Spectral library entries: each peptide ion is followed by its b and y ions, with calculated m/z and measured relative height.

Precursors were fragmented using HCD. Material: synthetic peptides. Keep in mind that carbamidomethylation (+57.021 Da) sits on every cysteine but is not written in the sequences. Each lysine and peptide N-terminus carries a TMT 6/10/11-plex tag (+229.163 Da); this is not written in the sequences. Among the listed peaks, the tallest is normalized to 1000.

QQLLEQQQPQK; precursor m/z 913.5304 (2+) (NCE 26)
[
358.2288|207 b1
376.2757|241 y1
486.2874|207 b2
599.3714|241 b3
601.3871|1000 y3
712.4555|310 b4
729.4457|172 y4
841.4981|276 b5
857.5042|138 y5
969.5566|172 b6
985.5628|172 y6
1097.6152|207 b7
1114.6053|207 y7
1225.6738|414 b8
1227.6895|172 y8
1340.7736|69 y9
1450.7852|69 b10
1468.8322|103 y10
]

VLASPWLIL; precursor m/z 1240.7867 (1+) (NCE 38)
[
245.1860|20 y2
329.2386|890 b1
442.3227|930 b2
513.3598|1000 b3
600.3918|800 b4
641.4021|10 y5
697.4446|40 b5
883.5239|230 b6
996.6080|90 b7
1109.6920|10 b8
]

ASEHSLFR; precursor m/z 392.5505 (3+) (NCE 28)
[
175.1190|230 y1
322.1874|150 y2
327.6741|330 b4²⁺
330.1848|230 y5²⁺
371.1901|230 b5²⁺
388.2393|120 b2
427.7321|40 b6²⁺
435.2714|280 y3
501.2663|40 b7²⁺
517.2819|210 b3
522.3035|1000 y4
654.3409|20 b4
659.3624|90 y5
]

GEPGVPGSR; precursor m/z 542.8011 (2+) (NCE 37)
[
175.1190|290 y1
262.1510|10 y2
287.1917|70 b1
319.1725|10 y3
416.2343|600 b2
513.2870|40 b3
515.2936|30 y5
570.3085|220 b4
572.3151|30 y6
669.3769|1000 b5
798.4105|30 y8
823.4511|30 b7
910.4832|80 b8
]

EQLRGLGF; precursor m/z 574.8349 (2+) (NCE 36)
[
166.0863|790 y1
223.1077|869 y2
359.2128|658 b1
378.7319|816 b4²⁺
407.2426|316 b5²⁺
463.7847|158 b6²⁺
487.2714|1000 b2
492.2954|342 b7²⁺
549.3143|158 y5
600.3555|737 b3
662.3984|237 y6
790.4570|737 y7
]

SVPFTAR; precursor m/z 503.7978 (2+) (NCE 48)
[
175.1190|820 y1
246.1561|120 y2
317.2022|790 b1
347.2037|40 y3
416.2707|1000 b2
494.2722|30 y4
513.3234|30 b3
591.3250|130 y5
660.3918|100 b4
690.3933|20 y6
761.4395|20 b5
]

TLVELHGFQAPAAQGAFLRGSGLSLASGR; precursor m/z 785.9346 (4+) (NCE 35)
[
175.1190|50 y1
331.2179|20 b1
390.2096|10 y4
444.3019|50 b2
461.7816|240 b6²⁺
490.2923|440 b7²⁺
503.2936|10 y5
530.7965|10 y11²⁺
543.3704|70 b3
563.8265|160 b8²⁺
590.3256|20 y6
605.9990|40 y19³⁺
627.8558|330 b9²⁺
660.8727|10 y13²⁺
663.3744|210 b10²⁺
672.4130|410 b4
724.9020|50 y15²⁺
747.4193|30 b12²⁺
760.4312|20 y8
765.4251|10 b20³⁺
788.9313|50 y16²⁺
823.7751|20 y25³⁺
824.4499|90 y17²⁺
847.4632|20 y9
859.9684|80 y18²⁺
875.4779|20 b15²⁺
904.4847|60 y10
908.4948|1000 y19²⁺
910.9965|10 b16²⁺
922.5559|50 b6
944.0134|400 y20²⁺
970.5327|10 b27³⁺
979.5774|20 b7
984.5306|10 b17²⁺
989.5399|10 b28³⁺
1008.0427|290 y21²⁺
1060.5858|10 y11
1081.5769|180 y22²⁺
1110.0876|490 y23²⁺
1126.6458|10 b8
1178.6171|40 y24²⁺
1254.7043|10 b9
1325.7415|20 b10
]

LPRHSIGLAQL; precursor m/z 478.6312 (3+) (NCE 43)
[
132.1019|250 y1
298.7077|50 b3²⁺
343.2543|170 b1
367.2372|40 b4²⁺
410.7532|160 b5²⁺
467.2952|100 b6²⁺
495.8059|1000 b7²⁺
552.3480|340 b8²⁺
587.8665|70 b9²⁺
651.8958|20 b10²⁺
820.4991|10 b5
990.6046|80 b7
1103.6887|10 b8
]

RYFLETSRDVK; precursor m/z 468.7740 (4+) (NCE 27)
[
193.6393|100 b1²⁺
348.7052|50 b3²⁺
376.2757|650 y1
405.2472|70 b4²⁺
417.2558|100 y5²⁺
428.2417|350 b8³⁺
466.5840|750 b9³⁺
467.7796|590 y6²⁺
469.7685|430 b5²⁺
475.3441|220 y2
499.6068|120 b10³⁺
520.2924|110 b6²⁺
532.3009|1000 y7²⁺
563.8083|110 b7²⁺
588.8429|370 y8²⁺
590.3711|160 y3
699.3724|60 b9²⁺
743.9088|90 y10²⁺
]

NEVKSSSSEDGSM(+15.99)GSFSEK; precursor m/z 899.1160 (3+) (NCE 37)
[
344.2131|120 b1
376.2757|430 y1
465.2946|100 b4²⁺
473.2557|240 b2
505.3183|190 y2
508.8107|70 b5²⁺
552.3267|160 b6²⁺
572.3242|150 b3
592.3503|350 y3
595.8427|110 b7²⁺
639.3587|100 b8²⁺
703.8800|220 b9²⁺
739.4188|250 y4
761.3935|1000 b10²⁺
789.9042|170 b11²⁺
826.4508|100 y5
833.4202|250 b12²⁺
883.4723|320 y6
906.9379|50 b13²⁺
929.5820|80 b4
1030.5077|30 y7
1174.5612|50 y9
]

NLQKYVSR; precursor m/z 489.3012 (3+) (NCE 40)
[
175.1190|920 y1
262.1510|150 y2
344.2131|500 b1
361.2194|100 y3
441.2740|70 y5²⁺
457.2972|310 b2
471.8105|1000 b4²⁺
505.3032|100 y6²⁺
524.2827|160 y4
553.3422|550 b5²⁺
561.8453|170 y7²⁺
585.3558|270 b3
602.8763|170 b6²⁺
646.3923|350 b7²⁺
881.5406|40 y5
1009.5992|30 y6
]

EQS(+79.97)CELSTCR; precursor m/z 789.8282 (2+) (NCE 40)
[
175.1190|930 y1
335.1496|220 y2
359.2128|1000 b1
436.1973|190 y3
487.2714|460 b2
523.2293|360 y4
636.3134|630 y5
765.3560|130 y6
925.3866|340 y7
943.3430|90 b5
]